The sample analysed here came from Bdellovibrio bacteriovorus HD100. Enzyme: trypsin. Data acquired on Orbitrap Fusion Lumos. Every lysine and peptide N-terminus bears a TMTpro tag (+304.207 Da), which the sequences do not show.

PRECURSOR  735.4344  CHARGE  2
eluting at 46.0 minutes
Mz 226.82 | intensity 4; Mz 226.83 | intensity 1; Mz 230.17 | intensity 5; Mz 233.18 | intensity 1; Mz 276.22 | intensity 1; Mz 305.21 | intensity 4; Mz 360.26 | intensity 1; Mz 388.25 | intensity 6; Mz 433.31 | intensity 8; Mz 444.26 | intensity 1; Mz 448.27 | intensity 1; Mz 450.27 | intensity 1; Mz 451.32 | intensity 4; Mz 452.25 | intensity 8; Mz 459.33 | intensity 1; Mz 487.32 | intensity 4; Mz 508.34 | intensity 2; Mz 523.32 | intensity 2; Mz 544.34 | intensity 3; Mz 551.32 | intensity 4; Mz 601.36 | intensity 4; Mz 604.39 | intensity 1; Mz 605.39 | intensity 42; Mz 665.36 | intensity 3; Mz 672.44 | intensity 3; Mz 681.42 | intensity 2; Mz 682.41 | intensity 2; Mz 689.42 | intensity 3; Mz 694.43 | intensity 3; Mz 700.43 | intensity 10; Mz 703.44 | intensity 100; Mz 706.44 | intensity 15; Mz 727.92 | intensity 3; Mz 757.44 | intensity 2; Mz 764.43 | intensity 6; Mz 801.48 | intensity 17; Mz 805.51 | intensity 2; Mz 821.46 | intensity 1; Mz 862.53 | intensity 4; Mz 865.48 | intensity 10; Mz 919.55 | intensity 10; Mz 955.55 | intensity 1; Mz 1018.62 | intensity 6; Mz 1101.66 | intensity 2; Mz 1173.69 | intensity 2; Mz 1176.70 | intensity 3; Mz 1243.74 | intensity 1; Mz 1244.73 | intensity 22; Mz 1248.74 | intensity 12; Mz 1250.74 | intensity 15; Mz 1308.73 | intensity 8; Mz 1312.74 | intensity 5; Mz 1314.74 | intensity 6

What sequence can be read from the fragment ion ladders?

The precursor ion (m/z 735.4344, charge 2+) has a neutral mass of 1468.854 Da.

y series, C-terminal residue first, counted from water plus a proton (19.018):
y1 451.32: +432.30 = K(+304.21)
y2 508.34: +57.02 = G
y3 605.39: +97.05 = P
y4 706.44: +101.05 = T
y5 805.51: +99.07 = V
y6 862.53: +57.02 = G
y7 919.55: +57.02 = G
y8 1018.62: +99.07 = V
From the final y ion to the full peptide (MH+): 451.24 = M(+15.99) with the terminal +304.21

b ions, from the N-terminus, starting at a proton (1.007):
b1 452.25: +451.24 = M(+15.99) with the terminal +304.21
b2 551.32: +99.07 = V
b 665.36: +114.04 = perhaps N, or G + G
b 764.43: +99.07 = V
b 865.48: +101.05 = T
Difference between MH+ less water and the last b ion: 586.37 = an open gap

matched_peptide = M[Oxidation]VGGVTPGK; calculated_mass = 1468.857 Da.

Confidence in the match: almost certain, 99%
Marked peaks:
305.21  whole tag
433.31  y1-H2O
451.32  y1
452.25  b1
487.32  b2-CH4SO
508.34  y2
523.32  a2
544.34  b3-CH4SO
551.32  b2
601.36  b4-CH4SO
605.39  y3
665.36  b4
689.42  y4-NH3
700.43  b5-CH4SO
703.44  prec-CH4SO++
706.44  y4
764.43  b5
801.48  b6-CH4SO
805.51  y5
862.53  y6
865.48  b6
919.55  y7
955.55  b8-CH4SO
1018.62  y8